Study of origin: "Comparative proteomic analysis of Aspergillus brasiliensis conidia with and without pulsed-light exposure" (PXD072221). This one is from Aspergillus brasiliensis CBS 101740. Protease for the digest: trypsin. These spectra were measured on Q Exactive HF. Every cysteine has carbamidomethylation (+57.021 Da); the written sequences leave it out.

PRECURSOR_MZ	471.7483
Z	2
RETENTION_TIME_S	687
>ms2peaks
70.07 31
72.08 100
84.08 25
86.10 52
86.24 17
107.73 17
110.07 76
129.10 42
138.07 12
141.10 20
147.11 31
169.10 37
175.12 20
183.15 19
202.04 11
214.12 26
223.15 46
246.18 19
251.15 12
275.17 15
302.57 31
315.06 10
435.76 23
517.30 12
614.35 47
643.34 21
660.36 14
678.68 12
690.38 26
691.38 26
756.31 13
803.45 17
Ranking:
1. VNDPEIQK (almost certain, 98%)
Modified residues: none
Calculated monoisotopic mass: 941.4818 Da
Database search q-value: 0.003
Source protein: hydroxyacylglutathione hydrolase (ASPBRDRAFT_202333, A0A1L9V054)
Species: Aspergillus brasiliensis
Precursor neutral mass: 941.482 Da
Stretches of unproven order: V1-N2, E5-I6
Fragment assignments:
70.07	imm. P
72.08	imm. V
84.08	imm. K-NH3
86.10	imm. L/I
129.10	y1-H2O
147.11	y1
214.12	b2
275.17	y2
517.30	y4
614.35	y5